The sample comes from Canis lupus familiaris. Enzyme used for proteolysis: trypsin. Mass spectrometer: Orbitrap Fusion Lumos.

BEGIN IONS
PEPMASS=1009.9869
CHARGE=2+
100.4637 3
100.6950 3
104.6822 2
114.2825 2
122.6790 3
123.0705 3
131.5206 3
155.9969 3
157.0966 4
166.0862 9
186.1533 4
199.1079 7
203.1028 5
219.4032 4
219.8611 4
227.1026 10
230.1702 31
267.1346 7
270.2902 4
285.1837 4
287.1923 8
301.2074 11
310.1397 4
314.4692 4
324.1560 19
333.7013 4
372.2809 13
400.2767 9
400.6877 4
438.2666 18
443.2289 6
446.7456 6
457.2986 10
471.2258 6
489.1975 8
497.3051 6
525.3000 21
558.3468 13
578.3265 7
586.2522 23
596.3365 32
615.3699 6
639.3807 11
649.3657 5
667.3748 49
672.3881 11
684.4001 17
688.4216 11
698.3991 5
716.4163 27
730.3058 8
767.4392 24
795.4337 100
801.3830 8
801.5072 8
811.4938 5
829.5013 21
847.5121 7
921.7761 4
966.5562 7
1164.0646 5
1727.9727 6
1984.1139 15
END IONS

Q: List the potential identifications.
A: (tmt)-AHSAAQPPEFDSGVETF, near certain

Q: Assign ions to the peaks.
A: b6 (795.4337) | b5 (667.3748) | b4 (596.3365) | intact tag (230.1702) | a6 (767.4392) | int. PPEFD (586.2522) | b3 (525.3000) | int. PPE (324.1560) | b2 (438.2666) | b1 (301.2074) | a5 (639.3807) | y1 (166.0862) | int. PEFD (489.1975) | y2 (267.1346) | b4-H2O (578.3265) | a3 (497.3051) | int. PPEF (471.2258) | b5-H2O (649.3657)